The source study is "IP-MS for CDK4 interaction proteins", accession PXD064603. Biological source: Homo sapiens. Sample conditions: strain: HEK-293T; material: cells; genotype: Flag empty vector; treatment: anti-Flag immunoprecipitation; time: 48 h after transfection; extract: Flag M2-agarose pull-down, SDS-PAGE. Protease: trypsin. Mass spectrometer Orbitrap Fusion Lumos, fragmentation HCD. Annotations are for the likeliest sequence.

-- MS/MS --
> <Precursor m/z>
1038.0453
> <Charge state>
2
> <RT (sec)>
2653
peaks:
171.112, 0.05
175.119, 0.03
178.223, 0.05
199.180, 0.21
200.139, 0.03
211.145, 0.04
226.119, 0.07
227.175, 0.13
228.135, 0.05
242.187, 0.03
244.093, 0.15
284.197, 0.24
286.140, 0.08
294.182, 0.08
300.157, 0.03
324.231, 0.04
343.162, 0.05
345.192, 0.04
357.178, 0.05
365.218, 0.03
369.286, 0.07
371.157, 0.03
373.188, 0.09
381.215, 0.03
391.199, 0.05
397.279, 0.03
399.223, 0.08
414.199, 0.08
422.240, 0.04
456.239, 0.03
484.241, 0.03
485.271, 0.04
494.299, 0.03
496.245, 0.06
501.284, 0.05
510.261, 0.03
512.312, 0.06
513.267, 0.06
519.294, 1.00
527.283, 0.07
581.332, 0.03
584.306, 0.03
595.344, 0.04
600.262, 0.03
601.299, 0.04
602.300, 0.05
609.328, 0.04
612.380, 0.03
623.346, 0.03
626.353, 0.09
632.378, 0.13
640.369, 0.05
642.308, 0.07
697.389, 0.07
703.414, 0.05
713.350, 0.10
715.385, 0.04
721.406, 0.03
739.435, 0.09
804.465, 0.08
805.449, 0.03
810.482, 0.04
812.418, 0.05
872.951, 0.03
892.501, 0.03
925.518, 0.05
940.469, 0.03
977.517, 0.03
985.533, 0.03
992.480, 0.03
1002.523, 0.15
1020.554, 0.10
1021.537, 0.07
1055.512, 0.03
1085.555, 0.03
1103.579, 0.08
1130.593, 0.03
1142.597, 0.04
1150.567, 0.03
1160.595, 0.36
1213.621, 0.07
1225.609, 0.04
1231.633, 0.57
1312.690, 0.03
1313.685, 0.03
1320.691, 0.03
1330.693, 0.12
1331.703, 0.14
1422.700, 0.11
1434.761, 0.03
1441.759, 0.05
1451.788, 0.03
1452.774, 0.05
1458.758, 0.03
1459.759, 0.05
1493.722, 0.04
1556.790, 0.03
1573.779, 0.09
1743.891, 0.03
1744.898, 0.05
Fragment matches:
* 294.182 = y2 +FK
* 365.218 = y3 +A
* 422.240 = y4 +G
* 519.294 = y5 +P
* 632.378 = y6 +L
* 703.414 = y7 +A
* 804.465 = y8 +T
* 227.175 = b2 +II
* 284.197 = b3 +G
* 397.279 = b4 +L
* 512.312 = b5 +D
* 640.369 = b6 +Q
* 739.435 = b7 +V
* 810.482 = b8 +A
* 1142.597 = b11 +GM[+57.0215]S
* 1556.790 = b15
* 1002.523 = y10-H2O
* 494.299 = b5-H2O
* 623.346 = b6-NH3
* 199.180 = a2
* 369.286 = a4
* 226.119 = int PGA
* 228.135 = int VAG
* 286.140 = int GLD
* 343.162 = int DQV
* 357.178 = int LDQ
* 373.188 = int PGAF
* 399.223 = int IGLD
* 414.199 = int GLDQ
Top hit: IIGLDQVAGM[+57.0215]SETALPGAFK
Posterior probability: 70%
Could also be: something unlisted - 30%
Observed mass: 2074.076 Da